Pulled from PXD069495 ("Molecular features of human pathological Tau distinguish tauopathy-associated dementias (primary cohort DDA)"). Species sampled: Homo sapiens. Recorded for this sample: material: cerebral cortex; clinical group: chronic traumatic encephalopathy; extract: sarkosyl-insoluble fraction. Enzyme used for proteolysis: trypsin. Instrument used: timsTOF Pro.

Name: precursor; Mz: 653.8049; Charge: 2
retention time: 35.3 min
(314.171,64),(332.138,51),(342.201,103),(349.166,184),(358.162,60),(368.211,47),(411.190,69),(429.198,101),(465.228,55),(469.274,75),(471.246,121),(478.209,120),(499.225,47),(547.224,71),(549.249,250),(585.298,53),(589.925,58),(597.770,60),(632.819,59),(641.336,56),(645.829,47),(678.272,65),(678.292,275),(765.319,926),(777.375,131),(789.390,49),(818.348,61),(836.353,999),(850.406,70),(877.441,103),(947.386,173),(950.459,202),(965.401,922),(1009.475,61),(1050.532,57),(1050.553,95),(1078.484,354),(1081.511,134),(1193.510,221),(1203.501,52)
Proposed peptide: LDIEASEAEC(+71.04)R, 99%
Mods: propionamide on C10
Chemical formula: C52H87N15O22S
Calculated monoisotopic mass: 1305.5871 Da
Mass error: +6.2 ppm
Explained intensity: 74%
Source protein: Microtubule-actin cross-linking factor 1, isoforms 1/2/3/4/5 (MACF1, Q9UPN3)
Position in protein: 5179-5189
Taxon: Homo sapiens
Residues whose order the peaks leave open: C10-R11
Annotated peaks:
- 314.171: internal IEA
- 332.138: y2-NH3
- 342.201: b3
- 349.166: y2
- 358.162: internal DIE
- 429.198: internal DIEA
- 471.246: b4
- 478.209: y3
- 549.249: y4
- 678.292: y5
- 765.319: y6
- 818.348: y7-H2O
- 836.353: y7
- 947.386: y8-H2O
- 965.401: y8
- 1078.484: y9
- 1193.510: y10